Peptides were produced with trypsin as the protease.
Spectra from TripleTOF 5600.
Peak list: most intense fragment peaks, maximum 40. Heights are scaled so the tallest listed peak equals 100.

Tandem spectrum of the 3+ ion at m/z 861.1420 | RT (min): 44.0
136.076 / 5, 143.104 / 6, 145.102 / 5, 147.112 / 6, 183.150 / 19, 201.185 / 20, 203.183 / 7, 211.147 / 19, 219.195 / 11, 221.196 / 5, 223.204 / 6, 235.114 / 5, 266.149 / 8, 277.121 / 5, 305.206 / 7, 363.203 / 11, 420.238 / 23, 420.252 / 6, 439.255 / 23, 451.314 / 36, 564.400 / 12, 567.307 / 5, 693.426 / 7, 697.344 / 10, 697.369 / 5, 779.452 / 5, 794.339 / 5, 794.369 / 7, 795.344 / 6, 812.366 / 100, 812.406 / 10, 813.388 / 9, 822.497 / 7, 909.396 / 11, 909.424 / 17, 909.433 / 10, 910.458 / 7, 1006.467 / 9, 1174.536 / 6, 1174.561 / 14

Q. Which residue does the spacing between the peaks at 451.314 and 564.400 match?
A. Observed difference: 113.086. Matching residue: leucine or isoleucine (L/I). Residue mass: 113.084.

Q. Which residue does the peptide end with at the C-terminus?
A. Residue: lysine (K).

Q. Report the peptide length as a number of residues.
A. A total of 17 residues.

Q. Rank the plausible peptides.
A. [+304.2054]-DYNDPPPAPLIDFEELK[+304.2054] (confidence 0.99)

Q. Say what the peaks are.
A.
- y1, 451.314
- y2, 564.400
- y4, 822.497
- b1, 420.238
- b3, 697.344
- b4, 812.366
- b5, 909.424
- b6, 1006.467
- b8, 1174.561
- y11-H2O²⁺, 779.452
- b4-H2O, 794.369
- b4-NH3, 795.344
- internal-PPA, 266.149
- internal-PPPA, 363.203
- internal-PLID, 439.255
- Imm-Y, 136.076

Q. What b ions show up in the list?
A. b1, b3, b4, b5, b6 and b8.

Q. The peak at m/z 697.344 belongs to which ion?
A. Peak at m/z 697.344, assigned b3: the first 3 residues (DYN), charge 1+.

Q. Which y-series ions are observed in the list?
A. y1, y2 and y4.

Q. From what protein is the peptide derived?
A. Aquaporin (Ahy_A08g039306, A0A445BVX6), residues 20 to 36 (not unique: other genes encoding it, 1).